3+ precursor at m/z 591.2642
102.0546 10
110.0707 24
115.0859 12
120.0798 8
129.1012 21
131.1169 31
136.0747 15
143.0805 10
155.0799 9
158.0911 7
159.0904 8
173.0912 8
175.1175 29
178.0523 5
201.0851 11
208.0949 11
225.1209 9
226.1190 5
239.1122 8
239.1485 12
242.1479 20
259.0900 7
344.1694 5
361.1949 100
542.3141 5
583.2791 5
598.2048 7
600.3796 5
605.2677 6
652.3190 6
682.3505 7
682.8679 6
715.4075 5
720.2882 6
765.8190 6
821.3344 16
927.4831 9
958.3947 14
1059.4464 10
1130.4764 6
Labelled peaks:
175.12 y1
361.19 y2
605.27 y4
720.29 y5
821.33 y6
958.39 y7
1059.45 y8
1130.48 y9
765.82 y13++
242.15 b2
158.09 y1-NH3
344.17 y2-NH3
225.12 b2-NH3
115.09 internal AA-CO
143.08 internal AA
155.08 internal AT-H2O
173.09 internal AT
201.09 internal AE
239.11 internal TH
259.09 internal EE
102.05 E immonium
110.07 H immonium
159.09 W immonium
Putative peptide: LQAAEEATHTDEDWR - firm, 99%
Chemical formula: C74H110N22O29
Theoretical neutral mass: 1770.7809 Da
Precursor error: -5.7 ppm
Matched intensity: 68%
Protein: Ribosomal silencing factor RsfS (rsfS, Q9RDK9)
Residues: 134-148
Measured neutral mass: 1770.771 Da
Order not shown by the fragments: L1-Q2, A3-E6, E12-D13
Likely co-fragmented peptide: VRPDDVVQVR, charge 2, m/z 591.83; its peaks: b5 583.28, y5 600.38, b6 682.35, y6 715.41, y8 927.48

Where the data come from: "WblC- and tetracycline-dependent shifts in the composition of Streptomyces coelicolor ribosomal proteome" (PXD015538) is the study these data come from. The sample was taken from Streptomyces coelicolor A3(2). Sample details: strain: A3(2); material: 70S ribosome fraction; genotype: wild type; treatment: untreated. The protease here was trypsin. Spectra from Q Exactive, fragmentation method HCD.